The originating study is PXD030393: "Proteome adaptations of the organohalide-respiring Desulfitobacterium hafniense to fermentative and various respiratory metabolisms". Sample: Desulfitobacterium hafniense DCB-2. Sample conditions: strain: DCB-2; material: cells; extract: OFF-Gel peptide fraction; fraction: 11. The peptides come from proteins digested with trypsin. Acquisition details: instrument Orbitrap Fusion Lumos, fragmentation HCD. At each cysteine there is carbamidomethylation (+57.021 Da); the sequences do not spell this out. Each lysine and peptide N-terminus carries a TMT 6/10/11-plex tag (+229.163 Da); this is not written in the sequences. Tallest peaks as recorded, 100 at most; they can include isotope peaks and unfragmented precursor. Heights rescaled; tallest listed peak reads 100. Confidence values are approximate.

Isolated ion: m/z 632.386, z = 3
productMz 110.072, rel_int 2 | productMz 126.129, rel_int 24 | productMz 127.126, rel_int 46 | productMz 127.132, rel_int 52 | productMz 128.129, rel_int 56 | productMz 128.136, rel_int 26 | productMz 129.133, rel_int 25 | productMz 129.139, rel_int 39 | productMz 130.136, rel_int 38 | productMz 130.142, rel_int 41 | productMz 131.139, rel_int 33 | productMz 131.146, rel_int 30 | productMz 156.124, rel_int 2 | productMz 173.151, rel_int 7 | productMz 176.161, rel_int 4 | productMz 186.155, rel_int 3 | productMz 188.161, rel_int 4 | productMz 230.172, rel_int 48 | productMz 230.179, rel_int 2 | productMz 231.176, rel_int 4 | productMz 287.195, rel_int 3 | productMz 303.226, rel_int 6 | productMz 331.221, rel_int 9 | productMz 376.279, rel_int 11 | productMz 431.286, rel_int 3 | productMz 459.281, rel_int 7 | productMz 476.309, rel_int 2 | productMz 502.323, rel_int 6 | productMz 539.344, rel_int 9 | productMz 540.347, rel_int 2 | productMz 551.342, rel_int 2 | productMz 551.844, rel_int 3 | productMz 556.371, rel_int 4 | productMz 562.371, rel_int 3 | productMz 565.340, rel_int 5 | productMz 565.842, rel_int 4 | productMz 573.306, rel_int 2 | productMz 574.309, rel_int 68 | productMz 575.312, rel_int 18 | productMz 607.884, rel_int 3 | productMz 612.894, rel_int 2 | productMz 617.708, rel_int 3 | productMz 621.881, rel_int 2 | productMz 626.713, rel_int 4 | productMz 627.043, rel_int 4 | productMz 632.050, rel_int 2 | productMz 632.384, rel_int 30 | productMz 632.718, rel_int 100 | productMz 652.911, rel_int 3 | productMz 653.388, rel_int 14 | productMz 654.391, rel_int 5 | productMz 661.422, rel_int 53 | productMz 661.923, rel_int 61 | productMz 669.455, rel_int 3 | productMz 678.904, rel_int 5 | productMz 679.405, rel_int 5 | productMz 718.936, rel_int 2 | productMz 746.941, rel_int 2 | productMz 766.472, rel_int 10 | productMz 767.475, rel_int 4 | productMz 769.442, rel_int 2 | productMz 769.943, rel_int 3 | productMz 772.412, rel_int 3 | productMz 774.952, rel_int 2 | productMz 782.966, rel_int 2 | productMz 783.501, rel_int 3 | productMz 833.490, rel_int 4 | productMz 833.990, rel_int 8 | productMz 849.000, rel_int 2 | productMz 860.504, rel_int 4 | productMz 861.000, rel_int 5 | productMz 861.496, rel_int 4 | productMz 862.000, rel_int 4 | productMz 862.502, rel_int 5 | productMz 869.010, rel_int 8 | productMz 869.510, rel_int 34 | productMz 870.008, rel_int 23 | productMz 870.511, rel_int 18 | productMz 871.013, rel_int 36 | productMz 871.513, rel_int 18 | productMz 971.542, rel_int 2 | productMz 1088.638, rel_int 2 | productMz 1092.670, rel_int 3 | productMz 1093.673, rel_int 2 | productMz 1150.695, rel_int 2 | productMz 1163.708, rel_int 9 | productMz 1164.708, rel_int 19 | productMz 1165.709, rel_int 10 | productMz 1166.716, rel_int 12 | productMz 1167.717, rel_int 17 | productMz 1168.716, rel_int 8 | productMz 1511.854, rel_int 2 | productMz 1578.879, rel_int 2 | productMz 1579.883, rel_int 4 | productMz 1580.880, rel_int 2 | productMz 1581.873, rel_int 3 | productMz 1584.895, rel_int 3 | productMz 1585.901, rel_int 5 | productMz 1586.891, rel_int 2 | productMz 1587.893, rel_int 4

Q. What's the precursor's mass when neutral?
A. Evaluating 3 × (m/z − 1.00728) gives 1894.136 Da.

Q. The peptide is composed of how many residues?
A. Peptide length = 10 residues.

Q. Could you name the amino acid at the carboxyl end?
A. Lysine, K.

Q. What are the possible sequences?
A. TQDPTKINYK
How sure: high

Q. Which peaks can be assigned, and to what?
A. reporter at 126.13; reporter at 127.13; reporter at 127.13; reporter at 128.13; reporter at 128.14; reporter at 129.13; reporter at 129.14; reporter at 130.14; reporter at 130.14; reporter at 131.14; reporter at 131.15; intact tag at 230.17; intact tag M+1 at 231.18; a1+ at 303.23; b1+ at 331.22; y1+ at 376.28; a2+ at 431.29; b2+ at 459.28; y2+ at 539.34; y2+ M+1 at 540.35; internal PTK at 556.37; y5++ at 562.37; b6++ at 565.34; b6++ M+1 at 565.84; b3+ at 574.31; b3+ M+1 at 575.31; y6++ at 612.89; b7++ at 621.88; precursor-NH3+++ at 626.71; precursor-NH3+++ M+1 at 627.04; precursor+++ at 632.38; y7-NH3++ at 652.91; y3+ at 653.39; y3+ M+1 at 654.39; y7++ at 661.42; y7++ M+1 at 661.92; internal PTKI at 669.46; b8++ at 678.90; b8++ M+1 at 679.41; y8++ at 718.94; y4+ at 766.47; y4+ M+1 at 767.48; b5+ at 772.41; y9++ at 782.97; internal PTKIN at 783.50

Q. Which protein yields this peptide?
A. Major membrane immunogen, membrane-anchored lipoprotein (Dhaf_1503, B8FP30), residues 375 to 384.

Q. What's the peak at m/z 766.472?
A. The signal at m/z 766.472 corresponds to y4+, namely the last 4 residues (INYK), charge 1+.